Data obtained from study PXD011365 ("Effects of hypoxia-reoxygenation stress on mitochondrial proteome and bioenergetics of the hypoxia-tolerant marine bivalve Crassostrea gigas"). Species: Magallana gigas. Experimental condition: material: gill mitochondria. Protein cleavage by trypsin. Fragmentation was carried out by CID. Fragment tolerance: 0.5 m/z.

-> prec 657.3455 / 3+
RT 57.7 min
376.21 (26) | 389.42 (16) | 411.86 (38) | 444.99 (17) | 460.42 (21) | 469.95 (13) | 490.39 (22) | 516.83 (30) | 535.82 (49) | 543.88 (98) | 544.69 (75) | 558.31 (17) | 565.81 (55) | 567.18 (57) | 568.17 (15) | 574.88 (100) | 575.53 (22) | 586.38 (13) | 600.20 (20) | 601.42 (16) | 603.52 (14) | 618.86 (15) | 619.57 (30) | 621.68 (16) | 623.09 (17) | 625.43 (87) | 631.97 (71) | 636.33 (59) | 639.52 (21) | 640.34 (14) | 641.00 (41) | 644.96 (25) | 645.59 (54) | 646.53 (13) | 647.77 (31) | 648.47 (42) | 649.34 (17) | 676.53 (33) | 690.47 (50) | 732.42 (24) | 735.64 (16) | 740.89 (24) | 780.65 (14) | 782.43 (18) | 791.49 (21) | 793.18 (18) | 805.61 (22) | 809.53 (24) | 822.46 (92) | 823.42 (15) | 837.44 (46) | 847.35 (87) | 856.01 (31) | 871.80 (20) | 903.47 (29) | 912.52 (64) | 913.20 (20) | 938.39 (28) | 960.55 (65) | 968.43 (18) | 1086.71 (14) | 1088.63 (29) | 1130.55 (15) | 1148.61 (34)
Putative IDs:
1) HLTSGSAPAPLTFAETELK 0.99
Chemical formula: C88H140N22O29 | Theoretical neutral mass: 1969.0157 Da | Precursor error: -0.5 ppm | Explained intensity: 42% | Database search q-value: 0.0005 | Measured neutral mass: 1969.015 Da
Interpreted peaks: y3 (389.42), y4 (490.39), y5 (619.57), y6 (690.47), y7 (837.44), y8 (938.39), y8++ (469.95), y10 (1148.61), y10++ (574.88), b8++ (376.21), b9 (822.46), b9++ (411.86), b10++ (460.42), b11++ (516.83), b12++ (567.18), b13++ (641.00), b14++ (676.53), b15++ (740.89), b16++ (791.49), b17++ (856.01), b18++ (912.52), b12-H2O++ (558.31), b16-H2O++ (782.43), b18-H2O++ (903.47), b9 isotope (823.42)